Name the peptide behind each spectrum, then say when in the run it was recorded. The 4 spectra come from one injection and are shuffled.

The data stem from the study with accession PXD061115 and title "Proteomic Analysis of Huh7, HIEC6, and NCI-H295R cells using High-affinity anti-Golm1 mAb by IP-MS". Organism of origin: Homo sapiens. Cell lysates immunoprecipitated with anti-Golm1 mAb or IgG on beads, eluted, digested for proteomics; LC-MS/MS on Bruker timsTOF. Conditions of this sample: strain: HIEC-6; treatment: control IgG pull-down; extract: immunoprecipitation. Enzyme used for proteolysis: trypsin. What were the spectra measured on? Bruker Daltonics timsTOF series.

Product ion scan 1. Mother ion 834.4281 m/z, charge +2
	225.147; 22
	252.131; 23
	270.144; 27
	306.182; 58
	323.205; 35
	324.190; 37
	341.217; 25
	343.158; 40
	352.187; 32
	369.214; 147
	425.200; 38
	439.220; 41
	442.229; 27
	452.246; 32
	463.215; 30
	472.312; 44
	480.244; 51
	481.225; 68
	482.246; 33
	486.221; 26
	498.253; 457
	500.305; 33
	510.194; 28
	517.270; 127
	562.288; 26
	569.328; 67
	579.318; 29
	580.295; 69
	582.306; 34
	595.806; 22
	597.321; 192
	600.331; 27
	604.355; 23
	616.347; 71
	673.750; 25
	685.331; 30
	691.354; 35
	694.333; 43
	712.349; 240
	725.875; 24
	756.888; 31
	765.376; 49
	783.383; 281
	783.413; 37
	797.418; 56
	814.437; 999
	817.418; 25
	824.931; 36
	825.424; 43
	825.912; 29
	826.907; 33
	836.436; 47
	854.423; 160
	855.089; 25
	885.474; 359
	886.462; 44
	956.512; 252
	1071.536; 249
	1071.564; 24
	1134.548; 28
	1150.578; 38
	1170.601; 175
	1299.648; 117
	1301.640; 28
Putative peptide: [Acetyl]-LNVEVDAAPTVDLNR [85%]
Peak labels: {"b2-H2O": 252.131, "b2": 270.144, "a3": 341.217, "int(NVE)": 343.158, "b3-NH3": 352.187, "b3": 369.214, "int(NVEV)": 442.229, "b4-H2O": 480.244, "b4-NH3": 481.225, "b4": 498.253, "y4": 517.270, "a5": 569.328, "b5-NH3": 580.295, "b5": 597.321, "y13-NH3^2": 691.354, "b6-H2O": 694.333, "b6": 712.349, "y14^2": 756.888, "b7-H2O": 765.376, "b7": 783.383, "y7-NH3": 797.418, "y7": 814.437, "precursor-H2O^2": 825.424, "precursor-NH3^2": 825.912, "b8": 854.423, "y8": 885.474, "y9": 956.512, "y10": 1071.536, "y11": 1170.601, "y12": 1299.648}
Elution time: 25.7 minutes

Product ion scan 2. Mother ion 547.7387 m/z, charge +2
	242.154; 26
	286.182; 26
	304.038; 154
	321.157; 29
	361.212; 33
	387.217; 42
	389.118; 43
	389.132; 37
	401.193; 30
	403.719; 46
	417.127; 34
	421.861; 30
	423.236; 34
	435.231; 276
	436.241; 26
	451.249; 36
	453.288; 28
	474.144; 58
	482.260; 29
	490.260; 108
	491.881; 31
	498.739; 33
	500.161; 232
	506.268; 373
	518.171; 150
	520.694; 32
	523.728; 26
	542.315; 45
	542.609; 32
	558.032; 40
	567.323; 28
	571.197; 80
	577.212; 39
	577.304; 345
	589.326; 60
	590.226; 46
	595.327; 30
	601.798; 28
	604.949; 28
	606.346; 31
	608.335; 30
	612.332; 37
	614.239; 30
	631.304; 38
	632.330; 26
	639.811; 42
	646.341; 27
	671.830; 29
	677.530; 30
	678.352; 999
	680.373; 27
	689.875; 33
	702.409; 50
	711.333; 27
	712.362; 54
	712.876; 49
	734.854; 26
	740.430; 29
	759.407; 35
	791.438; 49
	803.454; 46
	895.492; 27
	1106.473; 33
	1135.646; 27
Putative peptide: C[Pyro-carbamidomethyl]C[Carbamidomethyl]ITAAPYR [90%]
Peak labels: {"b2": 304.038, "y2-NH3": 321.157, "y7-H2O^2": 387.217, "a3": 389.132, "b3": 417.127, "y3": 435.231, "b4-H2O": 500.161, "y4": 506.268, "b4": 518.171, "b5-H2O": 571.197, "y5": 577.304, "y6": 678.352, "y7": 791.438}
Elution time: 20.8 minutes

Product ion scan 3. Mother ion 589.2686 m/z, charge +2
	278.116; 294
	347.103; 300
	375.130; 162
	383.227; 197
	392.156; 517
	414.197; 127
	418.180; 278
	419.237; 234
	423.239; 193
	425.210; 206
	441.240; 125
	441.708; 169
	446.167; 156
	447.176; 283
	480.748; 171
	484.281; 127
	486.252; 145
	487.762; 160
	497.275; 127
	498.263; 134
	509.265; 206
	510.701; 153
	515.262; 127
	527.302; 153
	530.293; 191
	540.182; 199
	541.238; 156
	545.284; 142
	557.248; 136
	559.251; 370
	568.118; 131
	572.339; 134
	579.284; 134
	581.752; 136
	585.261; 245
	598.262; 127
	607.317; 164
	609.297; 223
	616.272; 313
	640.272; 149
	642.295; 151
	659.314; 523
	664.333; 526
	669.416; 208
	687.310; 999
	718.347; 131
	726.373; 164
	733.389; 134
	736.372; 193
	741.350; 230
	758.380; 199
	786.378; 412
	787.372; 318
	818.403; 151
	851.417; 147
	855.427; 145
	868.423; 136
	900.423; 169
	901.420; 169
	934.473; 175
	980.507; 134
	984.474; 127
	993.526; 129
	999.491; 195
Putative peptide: LC[Carbamidomethyl]EGVGAVNVC[Carbamidomethyl] [99%]
Peak labels: {"y2": 278.116, "int(C[Carbamidomethyl]EG)": 347.103, "y3-NH3": 375.130, "y3": 392.156, "int(C[Carbamidomethyl]EGV)": 446.167, "b5-H2O": 541.238, "b5": 559.251, "b6-H2O": 598.262, "b6": 616.272, "a7": 659.314, "b7": 687.310, "y7": 718.347, "a8": 758.380, "b8": 786.378, "b9": 900.423, "b9 isotope": 901.420, "b10": 999.491}
Elution time: 19.8 minutes

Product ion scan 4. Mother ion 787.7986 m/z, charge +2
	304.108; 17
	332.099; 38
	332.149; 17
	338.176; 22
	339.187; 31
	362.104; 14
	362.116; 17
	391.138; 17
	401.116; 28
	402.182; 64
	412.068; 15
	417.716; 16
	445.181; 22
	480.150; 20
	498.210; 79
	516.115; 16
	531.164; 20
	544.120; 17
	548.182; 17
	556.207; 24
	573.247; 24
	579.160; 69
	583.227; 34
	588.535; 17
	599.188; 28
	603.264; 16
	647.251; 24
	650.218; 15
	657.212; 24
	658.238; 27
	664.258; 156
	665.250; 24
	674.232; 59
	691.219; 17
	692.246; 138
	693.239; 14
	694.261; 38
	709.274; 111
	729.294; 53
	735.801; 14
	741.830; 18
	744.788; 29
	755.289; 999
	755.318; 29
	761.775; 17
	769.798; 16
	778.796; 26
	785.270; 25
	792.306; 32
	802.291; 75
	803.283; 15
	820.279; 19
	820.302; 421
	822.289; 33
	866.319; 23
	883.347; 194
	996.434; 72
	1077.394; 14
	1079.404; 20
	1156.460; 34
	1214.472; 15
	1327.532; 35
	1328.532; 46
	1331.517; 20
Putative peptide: SC[Carbamidomethyl]GGGC[Carbamidomethyl]LQPC[Carbamidomethyl]C[Carbamidomethyl]YR [99%]
Peak labels: {"int(C[Carbamidomethyl]GGG)": 332.099, "y2": 338.176, "b5-H2O": 401.116, "y3": 498.210, "b6": 579.160, "y4": 658.238, "y11^2": 664.258, "b7-H2O": 674.232, "b7": 692.246, "y5": 755.289, "precursor-H2O^2": 778.796, "a8": 792.306, "b8-H2O": 802.291, "b8-NH3": 803.283, "b8": 820.302, "y6-NH3": 866.319, "y6": 883.347, "y7": 996.434, "b10": 1077.394, "y8": 1156.460, "y11": 1327.532, "y11 isotope": 1328.532}
Elution time: 14.5 minutes